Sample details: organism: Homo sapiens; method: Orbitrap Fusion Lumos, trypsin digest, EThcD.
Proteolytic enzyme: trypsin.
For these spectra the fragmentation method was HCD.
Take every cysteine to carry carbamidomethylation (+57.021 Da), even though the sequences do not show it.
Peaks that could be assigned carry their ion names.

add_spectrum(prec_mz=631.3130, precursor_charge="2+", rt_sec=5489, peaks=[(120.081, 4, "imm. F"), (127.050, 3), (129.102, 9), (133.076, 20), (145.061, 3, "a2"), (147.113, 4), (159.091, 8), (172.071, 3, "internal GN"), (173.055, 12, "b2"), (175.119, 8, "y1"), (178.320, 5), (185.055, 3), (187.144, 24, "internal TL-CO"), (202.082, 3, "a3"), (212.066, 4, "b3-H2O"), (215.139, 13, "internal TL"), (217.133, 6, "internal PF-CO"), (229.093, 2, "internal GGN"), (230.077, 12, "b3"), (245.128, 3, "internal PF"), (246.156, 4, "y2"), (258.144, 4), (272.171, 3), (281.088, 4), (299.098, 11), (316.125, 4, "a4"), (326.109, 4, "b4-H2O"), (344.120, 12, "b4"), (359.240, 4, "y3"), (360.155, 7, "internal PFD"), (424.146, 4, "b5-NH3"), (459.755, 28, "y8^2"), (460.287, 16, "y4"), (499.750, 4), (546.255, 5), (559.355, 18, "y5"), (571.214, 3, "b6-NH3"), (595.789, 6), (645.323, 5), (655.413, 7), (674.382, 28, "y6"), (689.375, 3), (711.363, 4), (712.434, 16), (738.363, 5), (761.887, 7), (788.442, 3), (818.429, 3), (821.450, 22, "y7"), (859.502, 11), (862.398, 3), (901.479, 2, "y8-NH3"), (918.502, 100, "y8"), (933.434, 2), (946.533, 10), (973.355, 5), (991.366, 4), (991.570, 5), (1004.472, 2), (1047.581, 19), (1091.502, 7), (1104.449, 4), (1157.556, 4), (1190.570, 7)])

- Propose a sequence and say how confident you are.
  DGGNPFDVTLAR (confidence 99%)

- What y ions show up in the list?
  y1, y2, y3, y4, y5, y6, y7 and y8.

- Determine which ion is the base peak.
  mz=918.502; ion=y8; description=the last 8 residues (PFDVTLAR), charge 1+

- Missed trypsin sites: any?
  Missed cleavages: none.

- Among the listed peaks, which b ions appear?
  b2, b3 and b4.